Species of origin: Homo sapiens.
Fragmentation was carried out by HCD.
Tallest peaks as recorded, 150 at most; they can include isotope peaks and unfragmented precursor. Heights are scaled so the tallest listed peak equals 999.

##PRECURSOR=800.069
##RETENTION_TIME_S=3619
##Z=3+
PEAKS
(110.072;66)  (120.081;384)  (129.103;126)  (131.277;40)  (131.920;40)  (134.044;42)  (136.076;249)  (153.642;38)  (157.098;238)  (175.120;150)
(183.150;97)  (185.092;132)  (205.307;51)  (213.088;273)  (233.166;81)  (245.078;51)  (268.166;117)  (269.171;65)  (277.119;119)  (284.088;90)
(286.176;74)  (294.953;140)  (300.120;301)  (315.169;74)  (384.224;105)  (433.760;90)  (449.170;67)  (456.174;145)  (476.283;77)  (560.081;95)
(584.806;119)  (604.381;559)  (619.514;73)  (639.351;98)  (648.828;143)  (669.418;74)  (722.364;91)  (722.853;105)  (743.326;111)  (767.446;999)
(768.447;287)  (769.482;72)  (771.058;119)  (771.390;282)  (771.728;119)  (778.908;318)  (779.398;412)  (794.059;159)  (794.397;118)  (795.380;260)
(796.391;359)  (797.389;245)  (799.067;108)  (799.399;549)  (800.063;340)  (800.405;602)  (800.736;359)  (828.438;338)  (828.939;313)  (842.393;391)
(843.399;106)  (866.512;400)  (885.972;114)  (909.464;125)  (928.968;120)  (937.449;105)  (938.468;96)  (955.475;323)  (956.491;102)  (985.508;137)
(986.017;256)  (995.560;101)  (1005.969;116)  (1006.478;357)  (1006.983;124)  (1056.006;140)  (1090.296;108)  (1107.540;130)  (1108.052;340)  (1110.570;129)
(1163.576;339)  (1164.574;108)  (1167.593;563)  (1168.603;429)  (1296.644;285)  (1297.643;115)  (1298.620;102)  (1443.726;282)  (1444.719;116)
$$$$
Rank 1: SPDENSLVLFEGDEVYSTIRK, 99%
Theoretical neutral mass: 2397.1700 Da | Intensity explained: 60% | Source protein: Semaphorin-7A (SEMA7A, O75326) | Species: Homo sapiens | Observed mass: 2397.185 Da
Explained peaks: 120.08 [F immonium] | 129.10 [y1-H2O+] | 136.08 [Y immonium] | 157.10 [a2+] | 185.09 [b2+] | 213.09 [int PD] | 245.08 [int DE] | 277.12 [int FE] | 300.12 [b3+] | 315.17 [int NSL] | 384.22 [y6++] | 433.76 [y7++] | 449.17 [int FEGD] | 456.17 [int PDEN] | 604.38 [y5+] | 648.83 [y11++] | 722.36 [y12++] | 743.33 [b7+] | 767.45 [y6+] | 768.45 [y6+ isotope] | 771.06 [y20+++] | 771.39 [y20+++ isotope] | 771.73 [y20+++ 2nd isotope] | 778.91 [y13++] | 794.06 [p-H2O+++] | 794.40 [p-H2O+++ isotope] | 800.06 [p+++] | 828.44 [y14++] | 828.94 [y14++ isotope] | 842.39 [b8+] | 843.40 [b8+ isotope] | 866.51 [y7+] | 937.45 [b9-H2O+] | 955.48 [b9+] | 985.51 [y17++] | 986.02 [y17++ isotope] | 995.56 [y8+] | 1107.54 [y19++] | 1110.57 [y9+] | 1167.59 [y10+] | 1168.60 [y10+ isotope] | 1296.64 [y11+] | 1297.64 [y11+ isotope] | 1443.73 [y12+] | 1444.72 [y12+ isotope]